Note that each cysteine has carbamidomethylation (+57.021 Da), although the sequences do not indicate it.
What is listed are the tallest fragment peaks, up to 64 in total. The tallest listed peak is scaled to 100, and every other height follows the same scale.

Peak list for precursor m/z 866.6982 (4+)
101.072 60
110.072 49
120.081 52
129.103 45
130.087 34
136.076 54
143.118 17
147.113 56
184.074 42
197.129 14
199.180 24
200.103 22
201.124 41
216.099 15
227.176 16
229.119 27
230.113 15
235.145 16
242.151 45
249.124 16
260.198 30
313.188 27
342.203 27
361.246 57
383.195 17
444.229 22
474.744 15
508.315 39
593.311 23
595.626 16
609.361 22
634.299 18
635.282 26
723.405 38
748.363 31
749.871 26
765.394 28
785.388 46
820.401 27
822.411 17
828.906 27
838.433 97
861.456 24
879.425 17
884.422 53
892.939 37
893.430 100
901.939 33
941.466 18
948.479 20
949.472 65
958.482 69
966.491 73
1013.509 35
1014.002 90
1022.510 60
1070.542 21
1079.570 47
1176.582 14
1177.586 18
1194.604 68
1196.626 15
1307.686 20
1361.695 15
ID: QEGISHLLSEGLNHASELQILDLQDNTFTLK, 0.99
Mods: none
Elemental formula: C151H243N41O52
Theoretical neutral mass: 3462.7631 Da
Share of listed intensity explained: 81%
Backbone bonds with an ion: 15 of 30
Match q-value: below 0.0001
Taxon: Neurospora crassa
Neutral mass: 3462.764 Da
Residues the ladder does not order: Q1-L7, L8-E17
Fragment annotation: 101.072 (a_1), 110.072 (Imm-H), 120.081 (Imm-F), 129.103 (y_1-H2O), 130.087 (y_1-NH3), 147.113 (y_1), 199.180 (internal LL-CO), 201.124 (internal IS), 216.099 (internal NT), 227.176 (internal LL), 229.119 (internal LD), 230.113 (a_2), 242.151 (internal LQ), 249.124 (internal TF), 260.198 (y_2), 342.203 (internal ILD), 361.246 (y_3), 383.195 (b_7++), 474.744 (b_9-NH3++), 508.315 (y_4), 609.361 (y_5), 634.299 (b_6-H2O), 635.282 (b_6-NH3), 723.405 (y_6), 748.363 (b_7-NH3), 749.871 (b_14-NH3++), 765.394 (b_7), 785.388 (b_15-NH3++), 828.906 (b_16-NH3++), 838.433 (y_7), 861.456 (b_8-NH3), 892.939 (b_17-H2O++), 893.430 (b_17-NH3++), 901.939 (b_17++), 948.479 (b_9-NH3), 949.472 (y_8-NH3), 958.482 (b_18++), 966.491 (y_8), 1013.509 (b_19-H2O++), 1014.002 (b_19-NH3++), 1022.510 (b_19++), 1070.542 (b_20-NH3++), 1079.570 (y_9), 1176.582 (y_10-H2O), 1177.586 (y_10-NH3), 1194.604 (y_10), 1307.686 (y_11)

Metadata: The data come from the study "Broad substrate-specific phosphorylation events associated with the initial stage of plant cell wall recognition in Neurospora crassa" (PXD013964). The material is from Neurospora crassa. Sample details: strain: FGSC 2489; genotype: wild type; medium: Vogel's salts, pre-grown on 2% sucrose; treatment: cellobiose; dose: 0.5%; time: 2 minute. Digestion: trypsin. Mass spectrometer: Q Exactive.